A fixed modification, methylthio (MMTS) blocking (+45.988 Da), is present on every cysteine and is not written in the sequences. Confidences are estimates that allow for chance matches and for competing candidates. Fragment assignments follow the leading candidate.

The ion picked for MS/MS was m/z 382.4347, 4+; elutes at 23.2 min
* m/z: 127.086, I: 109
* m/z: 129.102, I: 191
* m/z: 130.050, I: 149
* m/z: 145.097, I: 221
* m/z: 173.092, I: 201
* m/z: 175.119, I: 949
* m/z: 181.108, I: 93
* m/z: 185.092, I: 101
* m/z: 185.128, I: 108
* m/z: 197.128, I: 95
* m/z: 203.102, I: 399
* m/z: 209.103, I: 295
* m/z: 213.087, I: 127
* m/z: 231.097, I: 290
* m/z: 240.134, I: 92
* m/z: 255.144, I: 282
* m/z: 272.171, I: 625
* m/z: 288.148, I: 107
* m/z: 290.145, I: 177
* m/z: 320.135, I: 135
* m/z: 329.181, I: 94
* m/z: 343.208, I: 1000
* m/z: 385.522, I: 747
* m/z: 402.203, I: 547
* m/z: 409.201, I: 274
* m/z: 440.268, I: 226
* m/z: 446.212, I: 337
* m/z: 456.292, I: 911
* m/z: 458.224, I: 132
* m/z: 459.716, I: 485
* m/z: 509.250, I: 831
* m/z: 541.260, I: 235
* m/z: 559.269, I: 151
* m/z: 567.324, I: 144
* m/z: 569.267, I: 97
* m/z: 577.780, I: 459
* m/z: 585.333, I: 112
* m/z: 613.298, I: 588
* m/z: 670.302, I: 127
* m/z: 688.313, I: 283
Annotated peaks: y1 (175.119), y2 (290.145), y4++ (288.148), y6++ (402.203), y7++ (459.716), y8++ (509.250), y9++ (577.780), y9+++ (385.522), y10++ (613.298), y10+++ (409.201), b2 (173.092), y9-NH3++ (569.267), a2 (145.097), int. AH-CO (181.108), int. TE-CO (203.102), int. AH (209.103), int. TE-H2O (213.087), int. TE (231.097)
First choice: ATEAHVDVEREDR [99%]
Monoisotopic mass: 1525.7121 Da | Explained intensity: 55% | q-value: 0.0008 | From protein: Uncharacterized protein (AXG93_731s1190, A0A176VRU2) | Position in protein: 915-927 | Organism: Marchantia polymorpha
Likely co-fragmented peptide: KEAETEIAPR/3 at m/z 381.87, with y2 (272.171), b3 (329.181), y3 (343.208), y4 (456.292), b4 (458.224), b5 (559.269), y5 (585.333), b6 (688.313)

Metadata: organism=Marchantia polymorpha. enzyme=trypsin. Spectra were recorded on Orbitrap Exploris 480 using HCD fragmentation.